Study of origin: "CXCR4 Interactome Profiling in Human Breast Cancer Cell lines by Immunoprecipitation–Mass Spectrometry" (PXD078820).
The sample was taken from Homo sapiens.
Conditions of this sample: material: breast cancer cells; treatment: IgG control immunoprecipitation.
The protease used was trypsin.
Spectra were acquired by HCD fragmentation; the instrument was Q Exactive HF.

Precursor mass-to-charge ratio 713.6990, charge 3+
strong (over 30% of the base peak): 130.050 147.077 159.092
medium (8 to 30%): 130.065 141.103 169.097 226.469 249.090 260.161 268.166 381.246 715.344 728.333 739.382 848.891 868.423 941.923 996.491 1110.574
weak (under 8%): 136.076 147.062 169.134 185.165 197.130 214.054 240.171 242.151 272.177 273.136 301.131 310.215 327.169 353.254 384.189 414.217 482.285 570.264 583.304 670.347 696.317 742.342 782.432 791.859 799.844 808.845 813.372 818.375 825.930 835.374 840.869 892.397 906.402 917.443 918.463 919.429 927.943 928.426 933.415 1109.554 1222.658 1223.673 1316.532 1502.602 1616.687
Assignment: TM[Oxidation]IQSPSGVILQEAADVHAR
ID confidence: 0.90
Modifications: oxidation on M2
Calculated mass: 2138.0790 Da
Precursor error: -1.8 ppm
Share of listed intensity explained: 11%
Backbone bonds with an ion: 7 of 19
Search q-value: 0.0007
Source protein: Desmoplakin (DSP, P15924)
Measured neutral mass: 2138.075 Da
Order taken from the database: T1-M2, I3-G8, A14-D16, V17-R20
Explained peaks: y_4+ at 482.285, y_7+ +AAD at 739.382, y_8+ +E at 868.423, y_9+ +Q at 996.491, y_11+ +IL at 1222.658, b_2+ +TM[Oxidation] at 249.090, b_8+ at 818.375, b_9+ +V at 917.443